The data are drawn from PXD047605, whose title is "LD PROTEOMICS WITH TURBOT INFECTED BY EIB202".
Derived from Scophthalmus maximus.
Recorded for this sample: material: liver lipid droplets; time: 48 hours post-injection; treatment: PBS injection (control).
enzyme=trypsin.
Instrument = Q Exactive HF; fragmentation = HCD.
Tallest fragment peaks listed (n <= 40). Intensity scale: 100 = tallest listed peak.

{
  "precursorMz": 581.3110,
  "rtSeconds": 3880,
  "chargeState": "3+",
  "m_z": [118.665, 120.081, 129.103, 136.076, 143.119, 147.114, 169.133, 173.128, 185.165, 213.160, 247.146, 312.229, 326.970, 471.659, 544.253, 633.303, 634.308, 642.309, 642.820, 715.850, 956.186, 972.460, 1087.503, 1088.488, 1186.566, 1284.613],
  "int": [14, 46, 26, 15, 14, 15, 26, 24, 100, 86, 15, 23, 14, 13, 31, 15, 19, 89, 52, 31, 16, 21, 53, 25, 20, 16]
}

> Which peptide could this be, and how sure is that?
#1 VLVFPVDGSHWINMK | 99%

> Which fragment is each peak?
m/z 120.081: immonium F
m/z 129.103: y1-H2O
m/z 147.114: y1
m/z 185.165: a2
m/z 213.160: b2
m/z 247.146: int(VF)
m/z 312.229: b3
m/z 544.253: y9++
m/z 633.303: y11-H2O++
m/z 642.309: y11++
m/z 715.850: y12++
m/z 972.460: y8
m/z 1087.503: y9
m/z 1186.566: y10